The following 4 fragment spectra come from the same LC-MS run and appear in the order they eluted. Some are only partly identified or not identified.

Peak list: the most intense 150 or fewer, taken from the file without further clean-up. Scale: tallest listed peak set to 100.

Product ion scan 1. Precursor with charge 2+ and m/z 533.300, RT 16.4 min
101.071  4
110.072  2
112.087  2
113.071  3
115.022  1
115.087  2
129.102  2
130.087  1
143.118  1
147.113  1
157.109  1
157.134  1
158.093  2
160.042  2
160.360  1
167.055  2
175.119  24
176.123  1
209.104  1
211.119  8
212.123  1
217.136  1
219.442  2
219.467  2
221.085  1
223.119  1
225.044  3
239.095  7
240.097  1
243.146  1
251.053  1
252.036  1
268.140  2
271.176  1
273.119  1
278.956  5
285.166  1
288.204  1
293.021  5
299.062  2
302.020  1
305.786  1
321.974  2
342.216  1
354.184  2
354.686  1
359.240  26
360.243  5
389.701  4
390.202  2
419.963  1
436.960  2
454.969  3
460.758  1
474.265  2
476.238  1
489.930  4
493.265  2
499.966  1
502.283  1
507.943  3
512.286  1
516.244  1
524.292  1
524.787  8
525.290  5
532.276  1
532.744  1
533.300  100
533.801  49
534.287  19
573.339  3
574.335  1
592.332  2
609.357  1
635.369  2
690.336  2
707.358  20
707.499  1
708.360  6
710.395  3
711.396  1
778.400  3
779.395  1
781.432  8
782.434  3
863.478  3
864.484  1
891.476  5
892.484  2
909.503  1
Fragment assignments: 175.12 = y1 | 288.20 = y2 | 359.24 = y3 | 474.27 = y4 | 573.34 = y5 | 710.40 = y6 | 781.43 = y7 | 285.17 = b2 | 493.27 = b4 | 592.33 = b5 | 707.36 = b6 | 354.18 = b6++ | 778.40 = b7 | 389.70 = b7++ | 891.48 = b8 | 157.11 = y1-H2O | 158.09 = y1-NH3 | 271.18 = y2-NH3 | 342.22 = y3-NH3 | 460.76 = y8-NH3++ | 268.14 = b2-NH3 | 476.24 = b4-NH3 | 690.34 = b6-NH3 | 101.07 = a1 | 524.29 = parent-H2O++ | 524.79 = parent-NH3++ | 533.30 = parent++ | 209.10 = internal-AH | 110.07 = imm. H | 112.09 = imm. R-NH3 | 176.12 = y1 13C | 354.69 = b6++ 13C | 360.24 = y3 13C | 390.20 = b7++ 13C | 525.29 = parent-NH3++ 13C | 533.80 = parent++ 13C | 708.36 = b6 13C | 711.40 = y6 13C | 782.43 = y7 13C | 892.48 = b8 13C
Candidate: [Carbamidomethyl]-ARAHVDALR (65%)
Precursor neutral mass: 1064.585 Da

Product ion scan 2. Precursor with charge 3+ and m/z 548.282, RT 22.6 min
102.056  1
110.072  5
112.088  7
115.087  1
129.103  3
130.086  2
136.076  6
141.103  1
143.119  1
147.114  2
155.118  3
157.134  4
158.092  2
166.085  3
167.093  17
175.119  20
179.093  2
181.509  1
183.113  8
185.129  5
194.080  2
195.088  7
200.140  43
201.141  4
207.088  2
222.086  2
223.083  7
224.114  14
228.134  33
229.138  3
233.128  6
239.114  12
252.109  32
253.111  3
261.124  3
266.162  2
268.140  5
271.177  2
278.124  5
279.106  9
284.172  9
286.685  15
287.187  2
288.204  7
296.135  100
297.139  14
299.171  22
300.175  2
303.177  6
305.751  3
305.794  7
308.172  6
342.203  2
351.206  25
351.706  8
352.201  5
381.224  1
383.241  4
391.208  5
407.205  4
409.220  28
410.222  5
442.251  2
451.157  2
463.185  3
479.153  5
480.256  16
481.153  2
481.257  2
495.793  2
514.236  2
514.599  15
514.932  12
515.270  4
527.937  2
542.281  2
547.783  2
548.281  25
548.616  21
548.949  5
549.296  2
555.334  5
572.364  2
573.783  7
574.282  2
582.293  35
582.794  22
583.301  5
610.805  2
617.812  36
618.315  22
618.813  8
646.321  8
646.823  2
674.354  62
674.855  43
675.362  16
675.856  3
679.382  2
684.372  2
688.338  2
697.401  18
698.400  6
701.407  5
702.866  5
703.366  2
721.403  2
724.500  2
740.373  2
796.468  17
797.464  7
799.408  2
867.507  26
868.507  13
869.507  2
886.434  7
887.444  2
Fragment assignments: 175.12 = y1 | 303.18 = y2 | 572.36 = y4 | 286.69 = y4++ | 701.41 = y5 | 351.21 = y5++ | 582.29 = y9++ | 617.81 = y10++ | 674.35 = y11++ | 514.60 = y12+++ | 296.14 = b2 | 409.22 = b3 | 480.26 = b4 | 740.37 = b6 | 158.09 = y1-NH3 | 442.25 = y3-NH3 | 555.33 = y4-NH3 | 684.37 = y5-NH3 | 342.20 = y5-H2O++ | 799.41 = y6-NH3 | 886.43 = y7-NH3 | 573.78 = y9-NH3++ | 278.12 = b2-H2O | 391.21 = b3-H2O | 268.14 = a2 | 381.22 = a3 | 542.28 = parent-H2O+++ | 548.28 = parent+++ | 157.13 = internal-LA-CO | 185.13 = internal-LA | 233.13 = internal-PY-CO | 261.12 = internal-PY | 308.17 = internal-H[Carbamidomethyl]L | 463.19 = internal-PYSD | 102.06 = imm. E | 110.07 = imm. H | 112.09 = imm. R-NH3 | 136.08 = imm. Y | 287.19 = y4++ 13C | 297.14 = b2 13C | 351.71 = y5++ 13C | 410.22 = b3 13C | 481.26 = b4 13C | 514.93 = y12+++ 13C | 515.27 = y12+++ 13C2 | 548.62 = parent+++ 13C | 548.95 = parent+++ 13C2 | 574.28 = y9-NH3++ 13C | 582.79 = y9++ 13C | 618.32 = y10++ 13C | 618.81 = y10++ 13C2 | 674.86 = y11++ 13C | 675.36 = y11++ 13C2 | 887.44 = y7-NH3 13C
Candidate: TH[Carbamidomethyl]LAPYSDELRQR (50%) / [Carbamidomethyl]-THLAPYSDELRQR (25%)
Precursor neutral mass: 1641.824 Da

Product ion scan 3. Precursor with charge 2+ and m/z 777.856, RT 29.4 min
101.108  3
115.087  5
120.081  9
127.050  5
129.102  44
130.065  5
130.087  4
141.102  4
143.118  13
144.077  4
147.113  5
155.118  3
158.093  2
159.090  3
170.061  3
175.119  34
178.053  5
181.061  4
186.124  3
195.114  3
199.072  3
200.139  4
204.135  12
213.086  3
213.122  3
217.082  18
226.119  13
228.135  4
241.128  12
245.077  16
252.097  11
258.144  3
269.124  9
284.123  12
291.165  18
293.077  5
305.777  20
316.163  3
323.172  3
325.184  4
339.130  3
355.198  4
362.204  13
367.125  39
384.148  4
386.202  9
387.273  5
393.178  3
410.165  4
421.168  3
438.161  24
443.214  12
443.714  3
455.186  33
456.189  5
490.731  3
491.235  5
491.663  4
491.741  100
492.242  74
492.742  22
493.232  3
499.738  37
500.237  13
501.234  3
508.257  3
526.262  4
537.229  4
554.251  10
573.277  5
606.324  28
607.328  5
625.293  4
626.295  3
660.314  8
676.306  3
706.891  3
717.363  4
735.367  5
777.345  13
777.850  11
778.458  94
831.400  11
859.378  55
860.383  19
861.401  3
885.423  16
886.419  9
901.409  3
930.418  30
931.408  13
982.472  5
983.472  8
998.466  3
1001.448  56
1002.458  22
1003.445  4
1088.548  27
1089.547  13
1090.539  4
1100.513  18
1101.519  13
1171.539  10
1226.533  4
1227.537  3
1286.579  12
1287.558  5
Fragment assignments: 175.12 = y1 | 859.38 = y6 | 930.42 = y7 | 1001.45 = y8 | 501.23 = y8++ | 1100.51 = y9 | 1171.54 = y10 | 1286.58 = y11 | 269.12 = b2 | 384.15 = b3 | 455.19 = b4 | 554.25 = b5 | 625.29 = b6 | 158.09 = y1-NH3 | 252.10 = b2-NH3 | 367.13 = b3-NH3 | 438.16 = b4-NH3 | 537.23 = b5-NH3 | 144.08 = a1 | 241.13 = a2 | 526.26 = a5 | 777.85 = parent++ | 284.12 = internal-PDA | 456.19 = b4 13C | 626.30 = b6 13C | 860.38 = y6 13C | 1002.46 = y8 13C | 1101.52 = y9 13C
Candidate: [Carbamidomethyl]-NPDAVAAPYC[Carbamidomethyl]YTR (30%)
Precursor neutral mass: 1553.697 Da

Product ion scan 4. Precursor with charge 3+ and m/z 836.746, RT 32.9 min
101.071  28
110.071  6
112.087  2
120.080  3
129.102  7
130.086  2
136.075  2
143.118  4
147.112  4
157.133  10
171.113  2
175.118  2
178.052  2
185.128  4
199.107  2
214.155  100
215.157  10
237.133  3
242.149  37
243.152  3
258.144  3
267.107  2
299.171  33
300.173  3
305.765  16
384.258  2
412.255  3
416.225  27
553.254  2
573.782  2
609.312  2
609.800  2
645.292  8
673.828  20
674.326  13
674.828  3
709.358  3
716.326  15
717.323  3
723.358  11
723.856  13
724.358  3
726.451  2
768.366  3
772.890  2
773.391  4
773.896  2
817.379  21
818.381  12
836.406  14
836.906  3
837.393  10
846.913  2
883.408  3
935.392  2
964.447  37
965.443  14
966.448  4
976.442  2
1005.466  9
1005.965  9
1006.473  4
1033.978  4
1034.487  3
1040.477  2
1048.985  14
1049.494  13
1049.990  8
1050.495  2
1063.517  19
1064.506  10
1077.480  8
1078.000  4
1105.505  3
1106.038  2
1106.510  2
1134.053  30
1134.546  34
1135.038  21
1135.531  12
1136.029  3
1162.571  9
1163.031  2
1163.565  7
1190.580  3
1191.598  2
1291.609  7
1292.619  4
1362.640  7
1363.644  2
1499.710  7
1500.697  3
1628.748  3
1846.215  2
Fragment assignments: 175.12 = y1 | 416.23 = y4 | 645.29 = y6 | 716.33 = y7 | 817.38 = y8 | 964.45 = y9 | 1063.52 = y10 | 1162.57 = y11 | 1291.61 = y12 | 1362.64 = y13 | 1499.71 = y14 | 1628.75 = y15 | 883.41 = y16++ | 1005.47 = y18++ | 1048.99 = y19++ | 1134.05 = y21++ | 1190.58 = y22++ | 242.15 = b2 | 299.17 = b3 | 412.26 = b4 | 573.78 = b10++ | 609.31 = b11++ | 673.83 = b12++ | 723.36 = b13++ | 772.89 = b14++ | 1040.48 = y19-NH3++ | 101.07 = a1 | 214.16 = a2 | 384.26 = a4 | 143.12 = internal-LG-CO | 171.11 = internal-LG | 258.14 = internal-GIS | 267.11 = internal-HE | 110.07 = imm. H | 112.09 = imm. R-NH3 | 120.08 = imm. F | 215.16 = a2 13C | 243.15 = b2 13C | 300.17 = b3 13C | 674.33 = b12++ 13C | 674.83 = b12++ 13C2 | 717.32 = y7 13C | 723.86 = b13++ 13C | 724.36 = b13++ 13C2 | 773.39 = b14++ 13C | 773.90 = b14++ 13C2 | 818.38 = y8 13C | 965.44 = y9 13C | 966.45 = y9 13C2 | 1005.97 = y18++ 13C | 1006.47 = y18++ 13C2 | 1049.49 = y19++ 13C | 1049.99 = y19++ 13C2 | 1050.50 = y19++ 13C3 | 1134.55 = y21++ 13C | 1135.04 = y21++ 13C2 | 1135.53 = y21++ 13C3 | 1163.57 = y11 13C | 1292.62 = y12 13C | 1363.64 = y13 13C
Candidate: [Carbamidomethyl]-ALGISPFHEHAEVVFTANDSGPR (80%)
Precursor neutral mass: 2507.216 Da

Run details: Biological source: Homo sapiens. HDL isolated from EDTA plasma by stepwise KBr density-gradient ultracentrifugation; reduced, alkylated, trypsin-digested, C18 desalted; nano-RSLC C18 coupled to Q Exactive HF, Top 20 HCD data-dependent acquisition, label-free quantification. Experimental condition: material: HDL from plasma; clinical group: healthy control (potential kidney donor). Cleavage enzyme: trypsin.